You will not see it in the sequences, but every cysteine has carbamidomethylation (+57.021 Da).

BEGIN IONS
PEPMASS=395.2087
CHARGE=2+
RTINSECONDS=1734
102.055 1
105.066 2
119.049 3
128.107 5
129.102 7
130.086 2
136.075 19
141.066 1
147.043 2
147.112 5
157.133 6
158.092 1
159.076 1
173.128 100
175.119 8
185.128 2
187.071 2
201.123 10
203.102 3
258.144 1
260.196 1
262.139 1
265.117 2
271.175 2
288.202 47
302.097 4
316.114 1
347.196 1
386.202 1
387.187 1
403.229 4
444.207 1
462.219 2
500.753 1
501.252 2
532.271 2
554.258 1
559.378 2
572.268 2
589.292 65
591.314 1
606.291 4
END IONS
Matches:
1. SIGEDIR 98%
Mods: none
Theoretical neutral mass: 788.4028 Da
Share of listed intensity explained: 77%
Protein match: RNA helicase (Mp_4g09540, A0AAF6B849)
Location: 144-150
Protein's organism: Marchantia polymorpha
Order not shown by the fragments: S1-I2
Marked peaks: 173.128 [a2] | 589.292 [y5] | 288.202 [y2] | 201.123 [b2] | 175.119 [y1] | 302.097 [GED internal] | 403.229 [y3] | 187.071 [GE internal] | 271.175 [y2-17] | 572.268 [y5-17] | 532.271 [y4] | 258.144 [b3] | 158.092 [y1-17] | 102.055 [immonium E] | 387.187 [b4] | 386.202 [parent-18^2] | 159.076 [GE-28 internal]

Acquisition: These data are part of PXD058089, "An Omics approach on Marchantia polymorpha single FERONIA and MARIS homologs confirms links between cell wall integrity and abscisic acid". The material is from Marchantia polymorpha. The proteins underwent trypsin digestion. Fragmentation was carried out by HCD, with Q Exactive Plus as the instrument.